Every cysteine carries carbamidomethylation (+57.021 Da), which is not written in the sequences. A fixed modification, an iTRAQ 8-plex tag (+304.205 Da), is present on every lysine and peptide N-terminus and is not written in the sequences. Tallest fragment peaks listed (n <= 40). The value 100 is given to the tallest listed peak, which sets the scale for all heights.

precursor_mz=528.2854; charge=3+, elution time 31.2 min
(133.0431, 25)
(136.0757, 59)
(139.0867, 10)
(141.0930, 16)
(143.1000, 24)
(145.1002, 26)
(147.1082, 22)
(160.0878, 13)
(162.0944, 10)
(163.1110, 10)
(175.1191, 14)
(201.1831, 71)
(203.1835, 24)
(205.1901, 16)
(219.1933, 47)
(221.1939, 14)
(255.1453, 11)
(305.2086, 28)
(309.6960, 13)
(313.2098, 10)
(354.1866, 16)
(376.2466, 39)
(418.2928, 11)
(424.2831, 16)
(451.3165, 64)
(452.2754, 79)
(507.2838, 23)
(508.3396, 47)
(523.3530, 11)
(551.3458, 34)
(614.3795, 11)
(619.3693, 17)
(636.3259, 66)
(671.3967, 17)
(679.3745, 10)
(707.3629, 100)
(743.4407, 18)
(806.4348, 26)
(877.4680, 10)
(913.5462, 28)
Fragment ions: y1 at 451.3165 | y2 at 614.3795 | y3 at 671.3967 | b1 at 452.2754 | b2 at 551.3458 | a1 at 424.2831 | a2 at 523.3530 | Imm-C(cam) at 133.0431 | Imm-Y at 136.0757 | tag ion at 305.2086
First choice: FVCNSGYK
Est. probability: 99%
Elemental formula: C57[13C]14H111N17[15N]2O19S
Precursor mass error: -5.7 ppm
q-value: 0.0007
Residues the ladder does not order: C3-S5

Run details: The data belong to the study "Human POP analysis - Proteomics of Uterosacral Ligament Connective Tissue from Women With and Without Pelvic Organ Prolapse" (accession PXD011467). Organism of origin: Homo sapiens. Protease for the digest: trypsin. Instrument for these spectra: Q Exactive.